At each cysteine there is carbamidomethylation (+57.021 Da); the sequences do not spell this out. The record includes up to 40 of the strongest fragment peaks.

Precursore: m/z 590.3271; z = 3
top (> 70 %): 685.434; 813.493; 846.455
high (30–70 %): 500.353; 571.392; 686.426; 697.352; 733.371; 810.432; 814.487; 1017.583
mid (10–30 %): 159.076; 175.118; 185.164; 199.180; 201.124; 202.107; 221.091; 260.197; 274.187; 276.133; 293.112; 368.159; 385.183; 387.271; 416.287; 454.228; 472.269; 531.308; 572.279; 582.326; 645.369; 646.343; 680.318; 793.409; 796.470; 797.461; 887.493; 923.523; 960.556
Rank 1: DLKPENLLISDN[+0.9840]GVLK
Confidence: near certain
Runners-up: none close
Mods: deamidation on N12; Mass error: -1.3 ppm; Matched intensity: 32%; Backbone bonds with an ion: 8 of 15; Stretches of unproven order: D1-N6, G13-V14, L15-K16
Marked peaks: a2 at 201.124, y2 at 260.197, y4 at 416.287, internal PENL at 454.228, y5 at 531.308, y6 at 646.343, b6-17 at 680.318, b6 at 697.352, y7 at 733.371, b7-17 at 793.409, b7 at 810.432, y8 at 846.455, b8 at 923.523

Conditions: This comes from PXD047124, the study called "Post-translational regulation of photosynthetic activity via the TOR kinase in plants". Sample species: Nicotiana benthamiana. The protease here was trypsin. Instrument: Q Exactive, HCD.